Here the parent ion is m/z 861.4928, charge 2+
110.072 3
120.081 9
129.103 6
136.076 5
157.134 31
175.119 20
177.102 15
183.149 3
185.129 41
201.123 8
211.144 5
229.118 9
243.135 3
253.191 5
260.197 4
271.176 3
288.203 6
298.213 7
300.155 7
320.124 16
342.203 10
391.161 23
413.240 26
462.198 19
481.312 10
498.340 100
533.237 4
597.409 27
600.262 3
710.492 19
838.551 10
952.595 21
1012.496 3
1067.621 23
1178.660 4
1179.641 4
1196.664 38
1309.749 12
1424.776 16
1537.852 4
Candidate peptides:
* ALLDIEDNQIVPIIR (prob. 0.99)
Elemental formula: C77H132N20O24; Mass error: -0.7 ppm; Matched intensity: 80%; Backbone bonds with an ion: 12 of 14; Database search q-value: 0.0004
Explained peaks:
110.072 3 ?
120.081 9 ?
129.103 6 ?
136.076 5 ?
157.134 31 a(2)
175.119 20 y(1)
177.102 15 ?
183.149 3 int. PI-CO
185.129 41 b(2)
201.123 8 int. LD-CO
211.144 5 int. PI
229.118 9 int. LD
243.135 3 int. IE
253.191 5 ?
260.197 4 ?
271.176 3 y(2)-NH3
288.203 6 y(2)
298.213 7 b(3)
300.155 7 ?
320.124 16 ?
342.203 10 int. LLD
391.161 23 ?
413.240 26 b(4)
462.198 19 ?
481.312 10 y(4)-NH3
498.340 100 y(4)
533.237 4 ?
597.409 27 y(5)
600.262 3 ?
710.492 19 y(6)
838.551 10 y(7)
952.595 21 y(8)
1012.496 3 b(9)
1067.621 23 y(9)
1178.660 4 y(10)-H2O
1179.641 4 y(10)-NH3
1196.664 38 y(10)
1309.749 12 y(11)
1424.776 16 y(12)
1537.852 4 y(13)

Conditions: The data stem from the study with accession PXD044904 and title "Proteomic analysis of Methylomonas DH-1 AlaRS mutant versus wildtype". This sample is of Methylomonas sp. origin. Recorded for this sample: strain: DH-1; material: cells; medium: nitrate mineral salts medium with 20% methane. Digestion enzyme: trypsin. Setup: Q Exactive Plus, HCD.